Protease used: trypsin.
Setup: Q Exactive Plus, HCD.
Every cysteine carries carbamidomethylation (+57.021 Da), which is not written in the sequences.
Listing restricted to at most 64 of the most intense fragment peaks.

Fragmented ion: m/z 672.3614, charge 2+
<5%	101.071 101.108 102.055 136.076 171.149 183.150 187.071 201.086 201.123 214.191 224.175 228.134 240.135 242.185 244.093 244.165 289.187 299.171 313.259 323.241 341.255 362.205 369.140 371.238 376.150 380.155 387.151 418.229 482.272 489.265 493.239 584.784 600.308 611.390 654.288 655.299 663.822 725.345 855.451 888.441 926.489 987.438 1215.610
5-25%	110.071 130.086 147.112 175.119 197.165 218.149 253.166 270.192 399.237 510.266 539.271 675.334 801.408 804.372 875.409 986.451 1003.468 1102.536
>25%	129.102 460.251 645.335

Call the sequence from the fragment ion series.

Precursor: m/z 672.3614; charge: 2+; neutral mass: 1342.708 Da.

Here is the y series, read from the C-terminus and starting from water plus a proton (19.018):
y1 147.112: +128.094 = K
y2 218.149: +71.037 = A
y3 289.187: +71.038 = A
y4 418.229: +129.042 = E
y5 489.265: +71.036 = A
y? 675.334: +186.069 = possibly W, or A + D, or E + G
y? 804.372: +129.038 = E
y? 875.409: +71.037 = A
y? 1003.468: +128.059 = Q
y? 1102.536: +99.068 = V
y? 1215.610: +113.074 = L/I
Mass difference, last y ion to MH+: 128.11 = K

b ions read from the N-terminal end; the starting point is a proton (1.007):
b2 242.185: +241.178 = possibly K + L/I
b3 341.255: +99.070 = V
b? 855.451: +514.196 = residues not identified by this step
b? 926.489: +71.038 = A

Together the steps give KLVQAE{186.069}AEAAK, with each open stretch written as its mass. Read L as L or I.

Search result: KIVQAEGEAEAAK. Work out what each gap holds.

The gap of 186.069 is GE, calculated 186.064.
Calculated mass 1342.709 Da; observed 1342.708 Da.

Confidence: 0.99
Fragment matches:
ion	m/z
imm Q	101.071
a(1)	101.108
imm E	102.055
y(1)-H2O	129.102
y(1)-NH3	130.086
y(1)	147.112
y(2)-NH3	201.123
a(2)	214.191
y(2)	218.149
b(2)-H2O	224.175
b(2)	242.185
y(3)	289.187
int. VQA	299.171
a(3)	313.259
b(3)-H2O	323.241
b(3)	341.255
int. AEGE	387.151
y(4)	418.229
y(5)	489.265
y(7)	675.334
y(8)	804.372
b(8)	855.451
y(9)	875.409
b(9)	926.489
y(10)-NH3	986.451
y(10)	1003.468
y(11)	1102.536
y(12)	1215.610